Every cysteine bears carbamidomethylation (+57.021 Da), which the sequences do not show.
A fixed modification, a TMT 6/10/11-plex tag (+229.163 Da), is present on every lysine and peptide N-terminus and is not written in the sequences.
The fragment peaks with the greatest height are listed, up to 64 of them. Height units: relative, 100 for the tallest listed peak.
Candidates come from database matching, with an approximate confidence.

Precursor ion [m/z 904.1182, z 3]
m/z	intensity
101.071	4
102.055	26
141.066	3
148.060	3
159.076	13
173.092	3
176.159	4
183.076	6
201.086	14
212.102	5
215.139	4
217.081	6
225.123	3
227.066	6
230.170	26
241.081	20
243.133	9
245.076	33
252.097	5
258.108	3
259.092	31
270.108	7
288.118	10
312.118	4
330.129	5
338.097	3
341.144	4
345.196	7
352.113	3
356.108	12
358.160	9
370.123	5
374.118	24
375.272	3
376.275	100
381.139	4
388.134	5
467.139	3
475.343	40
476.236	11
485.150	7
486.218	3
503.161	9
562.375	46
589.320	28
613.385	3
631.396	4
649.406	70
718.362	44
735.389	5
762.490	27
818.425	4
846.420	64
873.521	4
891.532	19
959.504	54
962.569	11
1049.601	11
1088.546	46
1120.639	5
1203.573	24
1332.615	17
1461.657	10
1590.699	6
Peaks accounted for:
ion	m/z
immonium Q	101.071
immonium E	102.055
int AS-H2O	141.066
int AS	159.076
int EA-CO	173.092
int EA-H2O	183.076
int EA	201.086
int LE-CO	215.139
int ED-CO	217.081
int LE-H2O	225.123
int ED-H2O	227.066
whole tag	230.170
int EE-H2O	241.081
int LE	243.133
int ED	245.076
int EQ	258.108
int EE	259.092
int EAS-H2O	270.108
int EAS	288.118
int EEA-H2O	312.118
int EEA	330.129
b1	345.196
int EDE-H2O	356.108
int LED	358.160
int EEE-H2O	370.123
int EDE	374.118
y1	376.275
int EEE	388.134
y2	475.343
b2	476.236
int QLED	486.218
int EDEE	503.161
y3	562.375
b3	589.320
y4-H2O	631.396
y4	649.406
b4	718.362
y5	762.490
a5	818.425
b5	846.420
y6-H2O	873.521
y6	891.532
b6	959.504
y7	962.569
y8	1049.601
b7	1088.546
y9	1120.639
b8	1203.573
b9	1332.615
b10	1461.657
b11	1590.699
Top candidate: DMLEQLEDEEEASAELSSVK [99%]
Modifications: only the fixed ones | Monoisotopic mass: 2709.3308 Da | Precursor mass error: +0.7 ppm | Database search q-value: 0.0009

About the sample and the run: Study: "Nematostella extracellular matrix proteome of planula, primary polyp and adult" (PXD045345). organism=Nematostella vectensis. The proteins underwent trypsin digestion. The instrument was Q Exactive.